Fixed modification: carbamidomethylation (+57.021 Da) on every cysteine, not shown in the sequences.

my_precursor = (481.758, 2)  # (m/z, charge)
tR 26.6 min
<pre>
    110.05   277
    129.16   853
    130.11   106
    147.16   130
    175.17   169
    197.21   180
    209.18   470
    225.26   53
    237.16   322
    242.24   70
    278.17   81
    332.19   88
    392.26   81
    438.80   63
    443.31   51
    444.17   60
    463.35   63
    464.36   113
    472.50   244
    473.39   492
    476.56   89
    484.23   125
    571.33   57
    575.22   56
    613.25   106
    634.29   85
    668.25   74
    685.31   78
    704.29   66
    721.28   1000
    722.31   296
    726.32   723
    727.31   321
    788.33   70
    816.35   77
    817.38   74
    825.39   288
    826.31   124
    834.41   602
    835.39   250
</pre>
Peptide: KISNQNMK, probability 0.99
Calculated monoisotopic mass: 961.5015 Da; Bond coverage: 7 of 7; From protein: E3 ubiquitin-protein ligase RNF213 (Rnf213, E9Q555); Organism: Mus musculus; Measured neutral mass: 961.501 Da
Annotation:
y1-H2O	129.16
y1	147.16
b2-NH3	225.26
b2	242.24
y2	278.17
y3	392.26
b4	443.31
b5	571.33
y5	634.29
b6-NH3	668.25
b6	685.31
y6-NH3	704.29
y6	721.28
y6 13C	722.31
a7	788.33
y7	834.41
y7 13C	835.39

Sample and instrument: Sample source (organism): Mus musculus. Sample details: material: foetal testis; time: embryonic day 16.5; genotype: wild type; treatment: benzonase; extract: anti-HA immunoprecipitation. Digested with trypsin. Instrument: Orbitrap Fusion Lumos (fragmentation by HCD). Expect fragment mass errors of up to 0.5 m/z.